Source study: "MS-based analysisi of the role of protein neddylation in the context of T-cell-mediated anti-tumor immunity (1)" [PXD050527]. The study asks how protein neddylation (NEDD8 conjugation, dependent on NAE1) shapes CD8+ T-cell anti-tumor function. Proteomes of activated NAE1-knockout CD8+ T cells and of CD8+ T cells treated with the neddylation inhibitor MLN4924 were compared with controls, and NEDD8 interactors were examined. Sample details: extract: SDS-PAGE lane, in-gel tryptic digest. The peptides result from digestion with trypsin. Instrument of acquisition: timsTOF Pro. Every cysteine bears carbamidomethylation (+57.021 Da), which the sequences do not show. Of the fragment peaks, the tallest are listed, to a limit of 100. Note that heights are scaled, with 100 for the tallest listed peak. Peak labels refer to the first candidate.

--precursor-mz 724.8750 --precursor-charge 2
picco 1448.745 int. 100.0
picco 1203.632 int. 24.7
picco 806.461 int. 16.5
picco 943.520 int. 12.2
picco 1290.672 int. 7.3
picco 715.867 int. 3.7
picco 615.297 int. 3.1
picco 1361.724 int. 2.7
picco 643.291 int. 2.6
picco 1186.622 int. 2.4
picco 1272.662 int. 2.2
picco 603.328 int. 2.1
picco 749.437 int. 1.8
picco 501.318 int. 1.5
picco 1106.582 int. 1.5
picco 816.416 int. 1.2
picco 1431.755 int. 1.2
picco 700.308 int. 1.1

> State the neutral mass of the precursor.
1447.735 Da, where the mass equals 2 times (m/z − 1.00728).

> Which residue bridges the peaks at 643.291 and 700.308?
It works out to 57.017, which fits glycine (G) (residue mass 57.021).

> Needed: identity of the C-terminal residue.
Arginine, R.

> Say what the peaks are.
y4 = 501.318, y6 = 749.437, y7 = 806.461, y8 = 943.520, y9 = 1106.582, y10 = 1203.632, y11 = 1290.672, b6 = 643.291, b7 = 700.308, y10-17 = 1186.622, y11-18 = 1272.662, a6 = 615.297, prec-18^2+ = 715.867, prec = 1448.745

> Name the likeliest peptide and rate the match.
1) SASPYHGFTIVNR - 99%

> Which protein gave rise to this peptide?
mRNA-decapping enzyme 1A (Dcp1a, Q91YD3), residues 80 to 92.

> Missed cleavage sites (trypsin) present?
Missed sites: 0.

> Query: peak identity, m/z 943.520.
The peak at m/z 943.520 comes from y8, that is, the last 8 residues (HGFTIVNR), charge 1+.

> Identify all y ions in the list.
y4, y6, y7, y8, y9, y10 and y11.